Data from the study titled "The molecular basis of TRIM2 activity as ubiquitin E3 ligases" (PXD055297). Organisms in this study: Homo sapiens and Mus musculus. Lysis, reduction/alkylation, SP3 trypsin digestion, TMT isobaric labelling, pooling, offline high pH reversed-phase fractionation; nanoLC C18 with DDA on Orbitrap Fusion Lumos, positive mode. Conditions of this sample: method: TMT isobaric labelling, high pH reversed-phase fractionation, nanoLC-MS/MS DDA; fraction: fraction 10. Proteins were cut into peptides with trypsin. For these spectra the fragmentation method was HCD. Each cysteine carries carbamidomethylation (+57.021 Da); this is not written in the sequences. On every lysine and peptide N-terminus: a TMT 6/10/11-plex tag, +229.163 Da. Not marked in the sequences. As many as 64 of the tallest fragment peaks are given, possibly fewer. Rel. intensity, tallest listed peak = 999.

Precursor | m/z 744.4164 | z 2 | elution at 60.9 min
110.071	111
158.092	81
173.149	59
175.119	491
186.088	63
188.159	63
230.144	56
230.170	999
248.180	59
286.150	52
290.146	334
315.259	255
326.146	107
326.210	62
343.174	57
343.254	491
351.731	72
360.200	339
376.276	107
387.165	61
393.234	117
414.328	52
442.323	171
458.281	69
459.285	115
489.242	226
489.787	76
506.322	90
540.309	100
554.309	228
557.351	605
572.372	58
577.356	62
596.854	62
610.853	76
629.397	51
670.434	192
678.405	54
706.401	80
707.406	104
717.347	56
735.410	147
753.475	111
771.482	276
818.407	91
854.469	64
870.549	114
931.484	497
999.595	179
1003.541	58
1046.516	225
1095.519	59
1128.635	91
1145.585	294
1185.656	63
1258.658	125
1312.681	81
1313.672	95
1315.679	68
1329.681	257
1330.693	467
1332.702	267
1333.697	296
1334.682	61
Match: LVDLTVEEGQR, 0.99
Modifications: only the fixed ones
Elemental formula: C61[13C]4H111N16[15N]O22
Calculated monoisotopic mass: 1486.8194 Da
Share of listed intensity explained: 59%
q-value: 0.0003
Specificity: one end was not made by the enzyme
Residues the ladder does not order: none
Annotation: 175.119 -> y1 | 360.200 -> y3 | 489.242 -> y4 | 717.347 -> y6 | 818.407 -> y7 | 931.484 -> y8 | 1046.516 -> y9 | 1145.585 -> y10 | 343.254 -> b1 | 442.323 -> b2 | 557.351 -> b3 | 670.434 -> b4 | 771.482 -> b5 | 870.549 -> b6 | 999.595 -> b7 | 1128.635 -> b8 | 1185.656 -> b9 | 158.092 -> y1-NH3 | 286.150 -> y2-NH3 | 343.174 -> y3-NH3 | 753.475 -> b5-H2O | 315.259 -> a1 | 414.328 -> a2 | 735.410 -> precursor-H2O^2 | 186.088 -> internal GQ | 230.170 -> intact tag